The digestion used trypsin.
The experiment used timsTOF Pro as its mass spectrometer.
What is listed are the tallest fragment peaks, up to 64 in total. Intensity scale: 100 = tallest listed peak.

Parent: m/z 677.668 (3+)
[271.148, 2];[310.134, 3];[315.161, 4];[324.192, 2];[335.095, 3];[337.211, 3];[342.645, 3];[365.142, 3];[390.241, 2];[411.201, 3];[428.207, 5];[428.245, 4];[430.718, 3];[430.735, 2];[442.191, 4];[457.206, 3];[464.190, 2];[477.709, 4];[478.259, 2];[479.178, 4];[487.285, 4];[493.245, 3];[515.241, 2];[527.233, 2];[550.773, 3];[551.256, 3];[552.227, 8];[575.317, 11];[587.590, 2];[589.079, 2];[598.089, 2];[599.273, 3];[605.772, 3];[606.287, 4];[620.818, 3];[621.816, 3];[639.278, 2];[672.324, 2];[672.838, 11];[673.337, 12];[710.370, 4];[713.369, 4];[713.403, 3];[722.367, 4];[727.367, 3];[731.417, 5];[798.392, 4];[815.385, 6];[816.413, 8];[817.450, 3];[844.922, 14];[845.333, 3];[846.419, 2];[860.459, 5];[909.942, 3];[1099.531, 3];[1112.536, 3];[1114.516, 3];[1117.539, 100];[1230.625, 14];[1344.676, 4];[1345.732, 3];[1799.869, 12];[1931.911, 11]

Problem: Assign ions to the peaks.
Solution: y_4 = 478.259, y_5 = 575.317, y_6 = 731.417, y_7 = 860.459, y_7^2 = 430.735, y_9 = 1117.539, y_10 = 1230.625, y_11 = 1344.676, y_11^2 = 672.838, y_12^2 = 722.367, y_14^2 = 816.413, y_15^2 = 844.922, y_17 = 1931.911, y_6-H2O = 713.403, y_9-H2O = 1099.531, y_12-H2O^2 = 713.369, y_16-H2O = 1799.869, a_3 = 315.161, int(TVNL) = 428.245, y_11^2 13C = 673.337

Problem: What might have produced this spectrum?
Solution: VNEGSTVNLPC[Carbamidomethyl]ERPPFSK - 99%

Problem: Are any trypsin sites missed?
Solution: Count: 0.